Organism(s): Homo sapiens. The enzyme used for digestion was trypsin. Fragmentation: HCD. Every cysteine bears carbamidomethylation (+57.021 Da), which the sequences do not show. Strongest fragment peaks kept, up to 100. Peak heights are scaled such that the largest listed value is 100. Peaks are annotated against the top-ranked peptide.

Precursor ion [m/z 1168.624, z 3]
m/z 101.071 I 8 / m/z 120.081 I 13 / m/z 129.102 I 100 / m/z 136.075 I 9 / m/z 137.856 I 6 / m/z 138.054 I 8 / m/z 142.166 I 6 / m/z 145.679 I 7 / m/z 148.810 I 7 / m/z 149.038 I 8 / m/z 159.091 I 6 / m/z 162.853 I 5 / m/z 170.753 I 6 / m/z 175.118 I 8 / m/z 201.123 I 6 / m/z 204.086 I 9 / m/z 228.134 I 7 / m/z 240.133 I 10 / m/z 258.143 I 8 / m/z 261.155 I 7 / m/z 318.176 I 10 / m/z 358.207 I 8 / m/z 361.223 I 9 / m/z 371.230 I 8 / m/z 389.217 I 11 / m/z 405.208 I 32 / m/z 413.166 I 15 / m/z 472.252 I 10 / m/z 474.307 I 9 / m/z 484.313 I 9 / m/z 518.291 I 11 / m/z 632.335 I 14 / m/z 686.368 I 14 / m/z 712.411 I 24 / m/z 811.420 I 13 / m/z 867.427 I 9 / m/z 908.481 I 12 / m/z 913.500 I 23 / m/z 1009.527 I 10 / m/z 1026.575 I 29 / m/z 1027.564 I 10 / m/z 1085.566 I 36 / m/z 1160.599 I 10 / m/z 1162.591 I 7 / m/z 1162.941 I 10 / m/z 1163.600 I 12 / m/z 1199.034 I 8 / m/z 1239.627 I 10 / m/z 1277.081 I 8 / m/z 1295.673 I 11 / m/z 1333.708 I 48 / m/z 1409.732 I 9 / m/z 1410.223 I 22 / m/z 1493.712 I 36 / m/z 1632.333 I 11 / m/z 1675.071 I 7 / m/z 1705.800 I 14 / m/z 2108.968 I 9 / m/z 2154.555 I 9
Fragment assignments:
y(2) 261.155
y(3) 318.176
y(4) 405.208
y(5) 518.291
y(6) 632.335
y(8) 908.481
y(9) 1009.527
y(12) 1333.708
y(14)^2+ 811.420
y(24)^2+ 1295.673
b(3) 371.230
b(4) 484.313
b(6) 686.368
b(8) 913.500
b(9) 1026.575
b(20)^2+ 1085.566
y(1)-18 129.102
y(15)-17^2+ 867.427
internal-GGL 228.134
internal-ISG-18 240.133
internal-ISG 258.143
immonium Y 136.075
Plausible peptides:
#1 KLELSDNIISGGLEVLAEKCPNLTYLNLSGNK selected as M+1 (prob. 90%)
Modified residues: only the fixed ones
Chemical formula: C153H256N40O51S
Calculated monoisotopic mass: 3501.8389 Da
Cleavages seen: 14 of 31
Species: Homo sapiens
Neutral mass: 3502.850 Da (M+1 peak)